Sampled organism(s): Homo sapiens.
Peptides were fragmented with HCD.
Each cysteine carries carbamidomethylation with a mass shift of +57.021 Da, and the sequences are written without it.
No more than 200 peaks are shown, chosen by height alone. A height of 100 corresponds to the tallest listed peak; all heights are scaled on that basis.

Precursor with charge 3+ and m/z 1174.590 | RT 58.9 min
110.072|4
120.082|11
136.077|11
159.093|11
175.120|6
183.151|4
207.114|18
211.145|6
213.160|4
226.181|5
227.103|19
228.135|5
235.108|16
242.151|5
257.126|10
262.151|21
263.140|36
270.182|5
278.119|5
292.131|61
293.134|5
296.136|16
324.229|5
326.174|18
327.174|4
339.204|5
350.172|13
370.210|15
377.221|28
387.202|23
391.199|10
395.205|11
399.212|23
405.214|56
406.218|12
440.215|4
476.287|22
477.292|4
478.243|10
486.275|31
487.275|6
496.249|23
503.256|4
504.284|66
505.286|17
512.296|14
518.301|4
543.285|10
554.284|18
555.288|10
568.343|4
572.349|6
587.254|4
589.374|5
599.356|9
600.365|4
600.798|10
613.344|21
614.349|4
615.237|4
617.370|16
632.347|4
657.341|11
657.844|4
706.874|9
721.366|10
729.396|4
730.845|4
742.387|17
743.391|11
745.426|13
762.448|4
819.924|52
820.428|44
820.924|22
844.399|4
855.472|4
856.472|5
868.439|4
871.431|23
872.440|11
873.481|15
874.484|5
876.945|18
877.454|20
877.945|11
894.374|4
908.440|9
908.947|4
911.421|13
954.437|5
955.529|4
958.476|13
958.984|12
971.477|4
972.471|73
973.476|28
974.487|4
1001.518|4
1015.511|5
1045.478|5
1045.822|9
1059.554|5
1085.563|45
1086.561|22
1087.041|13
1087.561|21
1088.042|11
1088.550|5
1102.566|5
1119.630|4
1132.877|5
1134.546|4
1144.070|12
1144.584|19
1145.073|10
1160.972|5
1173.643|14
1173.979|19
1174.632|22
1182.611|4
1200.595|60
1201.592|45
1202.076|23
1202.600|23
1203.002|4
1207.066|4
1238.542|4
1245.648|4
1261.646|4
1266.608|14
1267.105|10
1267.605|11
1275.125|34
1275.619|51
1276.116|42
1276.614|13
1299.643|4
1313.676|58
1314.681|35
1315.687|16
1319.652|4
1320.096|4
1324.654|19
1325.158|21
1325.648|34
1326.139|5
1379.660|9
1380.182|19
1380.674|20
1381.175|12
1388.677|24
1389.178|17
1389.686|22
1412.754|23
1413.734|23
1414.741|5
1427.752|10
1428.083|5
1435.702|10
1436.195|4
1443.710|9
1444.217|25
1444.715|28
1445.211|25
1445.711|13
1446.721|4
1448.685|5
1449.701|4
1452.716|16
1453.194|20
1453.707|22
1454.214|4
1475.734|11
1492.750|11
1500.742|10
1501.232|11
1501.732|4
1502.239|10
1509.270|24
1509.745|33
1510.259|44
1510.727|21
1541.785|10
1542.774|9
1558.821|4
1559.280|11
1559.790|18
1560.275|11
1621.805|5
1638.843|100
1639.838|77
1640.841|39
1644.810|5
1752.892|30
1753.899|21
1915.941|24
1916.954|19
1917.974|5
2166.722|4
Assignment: SFGLVIQQVFDNGSIYNPEVLDITEETLHSR at M+1 (75%); or SFGLVIQQ(deam)VFDNGSIYNPEVLDITEETLHSR (5%); or SFGLVIQQVFDN(deam)GSIYNPEVLDITEETLHSR (5%); or something else (15%)
Protein match: Large ribosomal subunit protein uL10 (RPLP0, P05388); Taxon: Homo sapiens
Assigned peaks under the best match: 110.072 [imm. H]; 120.082 [imm. F]; 136.077 [imm. Y]; 175.120 [y1]; 207.114 [a2]; 213.160 [int(LV)]; 227.103 [int(PE)]; 228.135 [int(QV)]; 235.108 [b2]; 242.151 [int(IQ)]; 257.126 [int(QQ)]; 262.151 [y2]; 270.182 [int(GLV)]; 292.131 [b3]; 293.134 [b3 M+1]; 326.174 [int(PEV)]; 327.174 [int(PEV) M+1]; 370.210 [int(IQQ)]; 377.221 [a4]; 387.202 [b4-H2O]; 391.199 [int(IYN)]; 399.212 [y3]; 405.214 [b4]; 406.218 [b4 M+1]; 440.215 [int(NPEV)]; 476.287 [a5]; 477.292 [a5 M+1]; 486.275 [b5-H2O]; 487.275 [b5-H2O M+1]; 504.284 [b5]; 505.286 [b5 M+1]; 512.296 [y4]; 543.285 [y9++]; 554.284 [int(PEVLD)]; 555.288 [int(PEVLD) M+1]; 589.374 [a6]; 599.356 [b6-H2O]; 600.365 [b6-H2O M+1]; 600.798 [y10++]; 613.344 [y5]; 614.349 [y5 M+1]; 617.370 [b6]; 657.341 [y11++]; 657.844 [y11++ M+1]; 706.874 [y12++]; 742.387 [y6]; 743.391 [y6 M+1]; 745.426 [b7]; 819.924 [y14++]; 820.428 [y14++ M+1]; 820.924 [y14++ M+2]; 855.472 [b8-H2O]; 856.472 [b8-H2O M+1]; 868.439 [y15-NH3++]; 871.431 [y7]; 872.440 [y7 M+1]; 873.481 [b8]; 874.484 [b8 M+1]; 876.945 [y15++]; 877.454 [y15++ M+1]; 955.529 [b9-NH3]; 958.476 [y16++]; 958.984 [y16++ M+1]; 972.471 [y8]; 973.476 [y8 M+1]; 974.487 [y8 M+2]; 1085.563 [y9]; 1086.561 [y9 M+1]; 1087.041 [y19++]; 1087.561 [y9 M+2]; 1119.630 [b10]; 1144.070 [y20++]; 1200.595 [y10]; 1201.592 [y10 M+1]; 1202.600 [y10 M+2]; 1266.608 [y22-NH3++]; 1267.105 [y22-NH3++ M+1]; 1267.605 [y22-NH3++ M+2]; 1275.125 [y22++]; 1275.619 [y22++ M+1]; 1276.116 [y22++ M+2]; 1276.614 [y22++ M+3]; 1313.676 [y11]; 1314.681 [y11 M+1]; 1315.687 [y11 M+2]; 1324.654 [y23++]; 1325.158 [y23++ M+1]; 1388.677 [y24++]; 1389.178 [y24++ M+1]; 1389.686 [y24++ M+2]; 1412.754 [y12]; 1443.710 [y25-H2O++]; 1444.217 [y25-H2O++ M+1]; 1444.715 [y25-H2O++ M+2]; 1445.211 [y25-H2O++ M+3]; 1452.716 [y25++]; 1475.734 [b14-NH3]; 1492.750 [b14]; 1500.742 [y26-NH3++]; 1501.232 [y26-NH3++ M+1]; 1501.732 [y26-NH3++ M+2]; 1502.239 [y26-NH3++ M+3]; 1541.785 [y13]; 1621.805 [y14-NH3]; 1638.843 [y14]; 1639.838 [y14 M+1]; 1640.841 [y14 M+2]; 1752.892 [y15]; 1753.899 [y15 M+1]; 1915.941 [y16]; 1916.954 [y16 M+1]